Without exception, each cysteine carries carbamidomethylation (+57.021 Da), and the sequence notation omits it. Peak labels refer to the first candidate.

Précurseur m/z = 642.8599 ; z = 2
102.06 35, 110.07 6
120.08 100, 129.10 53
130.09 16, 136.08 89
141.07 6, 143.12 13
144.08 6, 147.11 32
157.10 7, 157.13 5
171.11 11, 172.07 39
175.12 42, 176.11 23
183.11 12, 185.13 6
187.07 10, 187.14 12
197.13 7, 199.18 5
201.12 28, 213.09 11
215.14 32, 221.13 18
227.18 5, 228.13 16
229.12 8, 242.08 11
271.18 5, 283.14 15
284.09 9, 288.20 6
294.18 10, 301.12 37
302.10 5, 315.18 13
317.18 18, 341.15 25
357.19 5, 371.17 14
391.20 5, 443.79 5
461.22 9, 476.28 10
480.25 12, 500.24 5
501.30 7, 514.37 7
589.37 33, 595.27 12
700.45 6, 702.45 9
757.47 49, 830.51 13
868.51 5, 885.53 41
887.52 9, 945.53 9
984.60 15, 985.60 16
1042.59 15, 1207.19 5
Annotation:
* 102.06 = Imm-E
* 144.08 = a2
* 172.07 = b2
* 175.12 = y1
* 271.18 = y2-NH3
* 284.09 = b3-NH3
* 288.20 = y2
* 301.12 = b3
* 514.37 = y4
* 700.45 = y5
* 757.47 = y6
* 868.51 = y7-NH3
* 885.53 = y7
* 984.60 = y8
Call: NGEVQGWILLR [99%]
Modifications: none
Molecular formula: C58H93N17O16
Mass error: +5.2 ppm
Matched intensity: 27%

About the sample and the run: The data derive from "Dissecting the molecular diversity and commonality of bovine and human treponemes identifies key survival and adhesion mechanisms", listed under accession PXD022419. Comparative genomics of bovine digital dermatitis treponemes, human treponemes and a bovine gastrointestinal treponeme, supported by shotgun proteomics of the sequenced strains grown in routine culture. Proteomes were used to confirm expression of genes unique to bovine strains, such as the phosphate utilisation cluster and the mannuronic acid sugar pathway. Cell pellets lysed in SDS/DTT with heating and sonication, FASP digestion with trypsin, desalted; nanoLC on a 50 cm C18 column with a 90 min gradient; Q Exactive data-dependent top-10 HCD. Sample details: material: cell pellet. Digestion enzyme: trypsin. Measured on Q Exactive.